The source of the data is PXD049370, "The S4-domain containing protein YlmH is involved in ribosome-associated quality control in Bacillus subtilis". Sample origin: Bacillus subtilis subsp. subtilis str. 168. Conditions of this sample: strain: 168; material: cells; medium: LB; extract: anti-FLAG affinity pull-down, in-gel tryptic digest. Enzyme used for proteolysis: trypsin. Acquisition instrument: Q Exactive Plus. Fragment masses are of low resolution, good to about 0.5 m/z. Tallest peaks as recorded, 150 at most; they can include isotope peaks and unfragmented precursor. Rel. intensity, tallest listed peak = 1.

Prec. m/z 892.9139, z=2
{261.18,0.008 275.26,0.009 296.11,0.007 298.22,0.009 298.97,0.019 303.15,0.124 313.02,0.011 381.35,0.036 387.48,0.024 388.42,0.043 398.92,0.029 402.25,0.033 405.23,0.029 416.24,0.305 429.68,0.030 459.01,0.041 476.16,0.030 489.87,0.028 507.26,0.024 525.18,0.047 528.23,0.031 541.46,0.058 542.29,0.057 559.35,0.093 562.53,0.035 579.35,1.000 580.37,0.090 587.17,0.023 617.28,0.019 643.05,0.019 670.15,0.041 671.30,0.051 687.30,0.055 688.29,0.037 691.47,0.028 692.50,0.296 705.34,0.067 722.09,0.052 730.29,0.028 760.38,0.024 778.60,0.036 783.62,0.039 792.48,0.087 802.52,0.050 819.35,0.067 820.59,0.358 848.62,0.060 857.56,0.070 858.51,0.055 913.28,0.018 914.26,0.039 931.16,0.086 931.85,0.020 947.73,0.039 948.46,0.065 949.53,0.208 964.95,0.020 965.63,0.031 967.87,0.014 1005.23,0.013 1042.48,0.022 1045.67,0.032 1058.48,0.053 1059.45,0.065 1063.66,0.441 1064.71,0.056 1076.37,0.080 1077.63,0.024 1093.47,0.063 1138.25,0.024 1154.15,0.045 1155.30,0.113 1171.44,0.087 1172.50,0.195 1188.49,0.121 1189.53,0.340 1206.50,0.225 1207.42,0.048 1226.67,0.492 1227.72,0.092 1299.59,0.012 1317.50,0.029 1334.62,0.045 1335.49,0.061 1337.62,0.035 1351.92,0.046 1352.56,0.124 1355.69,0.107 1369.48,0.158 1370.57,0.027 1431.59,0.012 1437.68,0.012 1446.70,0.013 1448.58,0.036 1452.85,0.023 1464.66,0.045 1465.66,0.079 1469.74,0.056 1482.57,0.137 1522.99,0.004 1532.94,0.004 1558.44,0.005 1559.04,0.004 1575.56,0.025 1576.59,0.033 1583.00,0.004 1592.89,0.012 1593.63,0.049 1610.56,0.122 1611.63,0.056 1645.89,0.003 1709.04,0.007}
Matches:
1. SNNNEYNEQIYLQR	0.99
Mods: none; Chemical formula: C75H113N23O28; Precursor error: +0.4 ppm; Bond coverage: 12 of 13
Fragment ions:
y2: 303.15
a4: 402.25
y3: 416.24
b5: 559.35
y4: 579.35
y4 13C: 580.37
y5: 692.50
b6-NH3: 705.34
y12++: 792.48
y6-H2O: 802.52
b7-NH3: 819.35
y6: 820.59
b8-NH3: 948.46
y7: 949.53
y8-H2O: 1045.67
y8: 1063.66
y8 13C: 1064.71
b9-NH3: 1076.37
b9: 1093.47
b10-H2O: 1188.49
b10-NH3: 1189.53
b10: 1206.50
b10 13C: 1207.42
y9: 1226.67
y9 13C: 1227.72
y10-H2O: 1337.62
b11-NH3: 1352.56
y10: 1355.69
b11: 1369.48
b11 13C: 1370.57
b12-H2O: 1464.66
b12-NH3: 1465.66
y11: 1469.74
b12: 1482.57
b13-NH3: 1593.63
b13: 1610.56
b13 13C: 1611.63